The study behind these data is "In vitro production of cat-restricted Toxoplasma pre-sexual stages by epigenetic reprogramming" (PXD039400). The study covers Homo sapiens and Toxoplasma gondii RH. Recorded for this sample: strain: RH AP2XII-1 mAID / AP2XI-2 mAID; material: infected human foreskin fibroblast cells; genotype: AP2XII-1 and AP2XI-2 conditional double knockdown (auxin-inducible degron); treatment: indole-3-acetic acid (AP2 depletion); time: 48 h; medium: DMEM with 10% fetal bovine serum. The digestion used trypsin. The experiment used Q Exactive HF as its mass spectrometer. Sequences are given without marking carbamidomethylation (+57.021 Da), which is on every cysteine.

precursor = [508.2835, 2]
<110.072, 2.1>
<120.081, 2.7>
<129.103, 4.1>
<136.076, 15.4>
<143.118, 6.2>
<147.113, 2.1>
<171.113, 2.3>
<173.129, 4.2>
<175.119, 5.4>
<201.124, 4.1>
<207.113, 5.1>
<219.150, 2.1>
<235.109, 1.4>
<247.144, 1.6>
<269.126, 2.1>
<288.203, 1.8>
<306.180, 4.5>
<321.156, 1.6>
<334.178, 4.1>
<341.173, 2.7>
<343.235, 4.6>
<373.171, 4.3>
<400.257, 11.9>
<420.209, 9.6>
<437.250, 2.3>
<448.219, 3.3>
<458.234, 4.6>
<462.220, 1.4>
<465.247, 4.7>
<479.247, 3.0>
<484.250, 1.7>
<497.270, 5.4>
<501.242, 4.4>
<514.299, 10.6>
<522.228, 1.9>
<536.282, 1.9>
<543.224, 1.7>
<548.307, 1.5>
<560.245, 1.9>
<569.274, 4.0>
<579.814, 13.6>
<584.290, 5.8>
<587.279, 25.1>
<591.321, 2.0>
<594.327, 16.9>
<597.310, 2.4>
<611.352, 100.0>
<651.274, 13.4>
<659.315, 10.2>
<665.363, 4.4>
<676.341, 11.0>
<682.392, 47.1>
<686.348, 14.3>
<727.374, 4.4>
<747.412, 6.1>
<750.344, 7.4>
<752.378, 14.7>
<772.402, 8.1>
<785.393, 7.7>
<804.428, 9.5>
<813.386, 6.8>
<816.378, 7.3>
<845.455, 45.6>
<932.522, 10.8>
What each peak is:
| m/z | ion |
|---|---|
| 147.11 | y1 +K |
| 343.24 | y3 +PV |
| 400.26 | y4 +G |
| 514.30 | y5 +N |
| 611.35 | y6 +P |
| 306.18 | y6^2 |
| 682.39 | y7 +A |
| 845.46 | y8 +Y |
| 171.11 | b2 +GL |
| 334.18 | b3 +Y |
| 129.10 | y1-18 |
| 497.27 | y5-17 |
| 594.33 | y6-17 |
| 665.36 | y7-17 |
| 752.38 | b8-18 |
| 143.12 | a2 |
| 207.11 | internal YA-28 |
| 235.11 | internal YA |
| 269.13 | internal PNG |
| 465.25 | internal PNGPV |
| 136.08 | immonium Y |
Proposed sequence: GLYAPNGPVK
Estimated probability: 99%
Monoisotopic mass: 1014.5498 Da | Precursor mass error: +2.6 ppm | Intensity explained: 56% | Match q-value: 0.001 | Measured neutral mass: 1014.552 Da | Residues whose order the peaks leave open: G1-L2, P8-V9